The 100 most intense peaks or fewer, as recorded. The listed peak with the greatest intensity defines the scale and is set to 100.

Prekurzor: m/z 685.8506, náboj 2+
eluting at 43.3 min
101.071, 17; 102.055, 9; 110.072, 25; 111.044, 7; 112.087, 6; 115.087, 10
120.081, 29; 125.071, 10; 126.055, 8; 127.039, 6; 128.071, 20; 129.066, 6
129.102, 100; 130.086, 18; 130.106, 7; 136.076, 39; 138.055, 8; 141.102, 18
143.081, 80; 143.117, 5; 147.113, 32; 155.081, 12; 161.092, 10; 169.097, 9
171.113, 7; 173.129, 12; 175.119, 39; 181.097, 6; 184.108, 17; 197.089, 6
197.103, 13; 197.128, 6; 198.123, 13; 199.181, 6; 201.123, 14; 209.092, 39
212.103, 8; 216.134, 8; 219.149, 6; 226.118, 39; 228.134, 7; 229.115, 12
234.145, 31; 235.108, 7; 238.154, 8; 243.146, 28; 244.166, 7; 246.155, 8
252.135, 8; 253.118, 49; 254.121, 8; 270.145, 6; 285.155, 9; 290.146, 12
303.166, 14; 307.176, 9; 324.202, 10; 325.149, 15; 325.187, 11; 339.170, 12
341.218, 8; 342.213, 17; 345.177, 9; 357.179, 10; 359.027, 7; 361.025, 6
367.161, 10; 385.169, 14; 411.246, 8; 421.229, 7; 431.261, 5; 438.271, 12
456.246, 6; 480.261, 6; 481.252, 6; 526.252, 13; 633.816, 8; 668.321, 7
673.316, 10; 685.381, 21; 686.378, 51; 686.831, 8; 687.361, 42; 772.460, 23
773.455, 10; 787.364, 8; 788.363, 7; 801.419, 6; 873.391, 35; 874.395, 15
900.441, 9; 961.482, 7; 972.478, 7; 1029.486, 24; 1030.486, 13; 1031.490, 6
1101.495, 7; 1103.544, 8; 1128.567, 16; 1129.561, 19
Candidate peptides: {"NKVELNFYESK": 0.99}
PTMs: none
Precursor mass error: -0.8 ppm
Bonds covered: 8 of 10
Species: Drosophila melanogaster
Measured neutral mass: 1369.687 Da
What each peak is: imm. E (102.055) | imm. F (120.081) | y1-H2O (129.102) | y1-NH3 (130.086) | y1-H2O 13C (130.106) | imm. Y (136.076) | y1 (147.113) | y2-H2O (216.134) | b2-NH3 (226.118) | y2 (234.145) | b2 (243.146) | b3-H2O (324.202) | b3-NH3 (325.187) | b3 (342.213) | y3-H2O (345.177) | int. ELN (357.179) | int. VELN (456.246) | y4 (526.252) | y5 (673.316) | y6 (787.364) | y6 13C (788.363) | y7 (900.441) | y8 (1029.486) | y8 13C (1030.486) | y8 13C2 (1031.490) | y9 (1128.567) | y9 13C (1129.561)

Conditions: The sample under study is from Drosophila melanogaster. The sample was digested using trypsin. Mass spectrometer Q Exactive, fragmentation HCD.